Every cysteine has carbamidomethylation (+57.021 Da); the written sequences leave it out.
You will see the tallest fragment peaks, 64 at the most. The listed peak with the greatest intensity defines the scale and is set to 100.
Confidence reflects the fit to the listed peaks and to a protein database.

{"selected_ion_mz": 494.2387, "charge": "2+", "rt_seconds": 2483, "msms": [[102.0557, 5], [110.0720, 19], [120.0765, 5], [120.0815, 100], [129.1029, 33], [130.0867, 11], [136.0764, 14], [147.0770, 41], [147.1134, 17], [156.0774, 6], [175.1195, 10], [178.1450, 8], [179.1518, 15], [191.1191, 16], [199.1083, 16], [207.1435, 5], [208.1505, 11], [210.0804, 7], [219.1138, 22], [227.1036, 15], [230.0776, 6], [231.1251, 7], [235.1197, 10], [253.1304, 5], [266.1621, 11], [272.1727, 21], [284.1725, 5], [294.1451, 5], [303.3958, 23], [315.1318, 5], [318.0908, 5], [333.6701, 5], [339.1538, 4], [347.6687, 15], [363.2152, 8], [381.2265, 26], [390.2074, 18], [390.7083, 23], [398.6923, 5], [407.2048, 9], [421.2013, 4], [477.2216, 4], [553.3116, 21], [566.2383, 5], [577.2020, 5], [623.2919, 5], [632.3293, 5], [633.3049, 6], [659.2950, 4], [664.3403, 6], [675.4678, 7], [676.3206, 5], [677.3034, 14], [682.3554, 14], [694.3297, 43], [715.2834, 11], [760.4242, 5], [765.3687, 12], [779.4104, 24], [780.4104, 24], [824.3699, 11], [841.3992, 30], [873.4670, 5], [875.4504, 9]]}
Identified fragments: y2 +AG at 147.0770, y3 +F at 294.1451, b2 +KH at 266.1621, b5 +NNE at 623.2919, b6 +A at 694.3297, b6++ at 347.6687, b7 +F at 841.3992, b7++ at 421.2013, b4-NH3 at 477.2216, b6-H2O at 676.3206, b6-NH3 at 677.3034, b6-NH3++ at 339.1538, b7-NH3 at 824.3699, int(NEA) at 315.1318, imm. E at 102.0557, imm. H at 110.0720, imm. F at 120.0815
Best match: KHNNEAFAG [very likely]
PTMs: none
Chemical formula: C42H62N14O14
Intensity explained: 37%
Bonds covered: 4 of 8
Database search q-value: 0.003
Species: Drosophila melanogaster
Observed mass: 986.463 Da
Specificity: one end was not made by the enzyme
Order taken from the database: K1-H2, N3-E5, A8-G9

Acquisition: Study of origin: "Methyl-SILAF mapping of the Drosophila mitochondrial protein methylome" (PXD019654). The origin of the sample is Drosophila melanogaster. Protein digestion was performed with trypsin. Fragmented by HCD.